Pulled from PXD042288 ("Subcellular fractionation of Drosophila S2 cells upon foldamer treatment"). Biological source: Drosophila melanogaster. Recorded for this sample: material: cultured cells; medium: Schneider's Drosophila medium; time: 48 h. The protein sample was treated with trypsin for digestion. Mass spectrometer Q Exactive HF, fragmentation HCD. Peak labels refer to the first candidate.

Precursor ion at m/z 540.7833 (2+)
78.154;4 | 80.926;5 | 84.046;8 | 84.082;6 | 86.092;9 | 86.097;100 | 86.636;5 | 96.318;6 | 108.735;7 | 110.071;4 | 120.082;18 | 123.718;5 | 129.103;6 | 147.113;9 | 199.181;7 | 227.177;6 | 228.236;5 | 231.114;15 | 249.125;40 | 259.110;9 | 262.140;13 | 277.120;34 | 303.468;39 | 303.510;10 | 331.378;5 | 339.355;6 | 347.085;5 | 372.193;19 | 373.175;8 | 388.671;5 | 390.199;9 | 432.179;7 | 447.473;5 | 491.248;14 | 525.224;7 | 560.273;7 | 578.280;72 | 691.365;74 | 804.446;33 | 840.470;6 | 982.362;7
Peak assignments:
* 86.097 = immonium L/I
* 691.365 = b6
* 578.280 = y5
* 249.125 = a2
* 277.120 = b2
* 804.446 = y7
* 372.193 = b3-18
* 120.082 = immonium F
* 491.248 = y4
* 262.140 = y2
* 147.113 = y1
* 390.199 = b3
* 259.110 = b2-18
* 84.046 = immonium E-18
* 373.175 = y3-17
* 560.273 = y5-18
* 199.181 = internal-IL-28
* 84.082 = immonium K-17
* 129.103 = y1-18
* 227.177 = internal-IL
Peptide: EFILSTQDK 99%
PTMs: none | Chemical formula: C48H77N11O17 | Explained intensity: 75% | Bonds covered: 7 of 8 | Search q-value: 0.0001 | Protein's organism: Drosophila melanogaster | Neutral mass: 1079.552 Da | Stretches of unproven order: E1-F2